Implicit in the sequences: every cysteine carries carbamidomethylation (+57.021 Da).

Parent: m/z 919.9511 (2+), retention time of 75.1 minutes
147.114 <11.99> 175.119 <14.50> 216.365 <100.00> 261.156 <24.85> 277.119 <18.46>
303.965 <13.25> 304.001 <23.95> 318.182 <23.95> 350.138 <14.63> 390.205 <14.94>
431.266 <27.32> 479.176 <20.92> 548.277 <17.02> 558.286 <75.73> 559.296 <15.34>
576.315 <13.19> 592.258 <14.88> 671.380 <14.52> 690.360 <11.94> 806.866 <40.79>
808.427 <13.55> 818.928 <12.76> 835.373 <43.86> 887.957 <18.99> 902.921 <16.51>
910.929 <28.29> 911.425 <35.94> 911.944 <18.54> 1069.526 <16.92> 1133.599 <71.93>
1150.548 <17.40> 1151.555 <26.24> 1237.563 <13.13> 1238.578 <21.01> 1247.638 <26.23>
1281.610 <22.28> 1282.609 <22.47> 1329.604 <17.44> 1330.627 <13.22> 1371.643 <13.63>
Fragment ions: 558.29 [y5]; 1133.60 [y10]; 911.43 [p-17^2]; 910.93 [p-18^2]; 1247.64 [y11]; 261.16 [y2]; 1282.61 [b11 isotope]; 1281.61 [b11]; 479.18 [b4]; 277.12 [int. FE]; 390.21 [y3]; 592.26 [b5]; 350.14 [b3]; 671.38 [y6]; 808.43 [y7]; 576.32 [int. PDLHL]; 818.93 [y14^2]; 147.11 [y1]
Peptide call: SDFELNPDLHLPAENK
Reliability: confident, 99%
PTMs: none | Molecular formula: C81H123N21O28 | Calculated monoisotopic mass: 1837.8846 Da | Error: +1.6 ppm | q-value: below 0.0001

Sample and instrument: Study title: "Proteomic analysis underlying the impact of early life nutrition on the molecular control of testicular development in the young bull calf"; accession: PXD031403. Species of origin: Bos taurus. Experimental condition: material: testes parenchyma. Proteins were cut into peptides with trypsin. Fragmentation by HCD; spectra measured on Q Exactive.